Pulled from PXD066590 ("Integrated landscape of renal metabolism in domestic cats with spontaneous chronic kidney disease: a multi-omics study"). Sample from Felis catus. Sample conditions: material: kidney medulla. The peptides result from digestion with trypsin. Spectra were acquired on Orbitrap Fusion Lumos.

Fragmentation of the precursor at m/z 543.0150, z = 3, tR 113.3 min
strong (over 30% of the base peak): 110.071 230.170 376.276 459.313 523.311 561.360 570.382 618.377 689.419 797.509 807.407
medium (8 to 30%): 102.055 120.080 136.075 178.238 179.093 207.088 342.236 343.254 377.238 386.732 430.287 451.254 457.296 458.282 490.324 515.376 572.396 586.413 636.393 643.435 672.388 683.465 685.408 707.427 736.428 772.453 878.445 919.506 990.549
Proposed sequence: (tmt)-QVIINLVNQK(tmt) (0.99)
Mods: a TMT 6/10/11-plex tag on the N-terminus and a TMT 6/10/11-plex tag on K10; Calculated mass: 1626.0234 Da; Intensity explained: 30%; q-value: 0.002; Precursor neutral mass: 1626.023 Da; Stretches of unproven order: Q1-V2, L6-V7, N8-Q9
Assignments:
m/z 230.170: tag ion
m/z 376.276: y1
m/z 457.296: b2
m/z 570.382: b3
m/z 618.377: y3
m/z 683.465: b4
m/z 797.509: b5